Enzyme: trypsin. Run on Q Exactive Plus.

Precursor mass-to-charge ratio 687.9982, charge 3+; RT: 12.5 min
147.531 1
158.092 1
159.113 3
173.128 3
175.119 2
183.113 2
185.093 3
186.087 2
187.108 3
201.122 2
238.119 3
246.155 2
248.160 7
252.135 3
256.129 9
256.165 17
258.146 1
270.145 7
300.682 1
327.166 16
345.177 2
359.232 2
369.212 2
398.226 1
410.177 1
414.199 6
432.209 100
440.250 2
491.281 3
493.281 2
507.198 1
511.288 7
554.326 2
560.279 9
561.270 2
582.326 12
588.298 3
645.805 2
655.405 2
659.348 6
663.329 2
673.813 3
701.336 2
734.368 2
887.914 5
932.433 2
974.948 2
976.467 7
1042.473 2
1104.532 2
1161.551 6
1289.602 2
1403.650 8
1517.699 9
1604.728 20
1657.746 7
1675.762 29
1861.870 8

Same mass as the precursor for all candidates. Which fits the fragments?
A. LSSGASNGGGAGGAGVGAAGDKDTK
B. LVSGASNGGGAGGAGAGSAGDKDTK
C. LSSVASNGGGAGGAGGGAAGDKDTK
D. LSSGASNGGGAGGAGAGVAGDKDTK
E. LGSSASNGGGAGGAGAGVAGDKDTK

C
In terms of matched b and y ions, the counts are 9 for A, 5 for B, 17 for C, 9 for D and 7 for E.

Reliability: 0.99
Fragment annotation: 1675.762 = y21; 1604.728 = y20; 1517.699 = y19; 1403.650 = y18; 1861.870 = y23; 1657.746 = y21-H2O; 248.160 = y2; 976.467 = y11; 270.145 = b3-H2O; 1161.551 = y14; 887.914 = y22^2; 159.113 = int SV-CO; 673.813 = y17^2; 491.281 = y4; 187.108 = int SV; 173.128 = a2; 588.298 = y5-H2O; 1104.532 = y13; 369.212 = b4-H2O; 345.177 = y3-H2O; 974.948 = y24^2; 734.368 = y7; 663.329 = y6; 440.250 = b5-H2O; 201.122 = b2; 183.113 = b2-H2O; 186.087 = int GGA; 1289.602 = y16; 258.146 = int SVA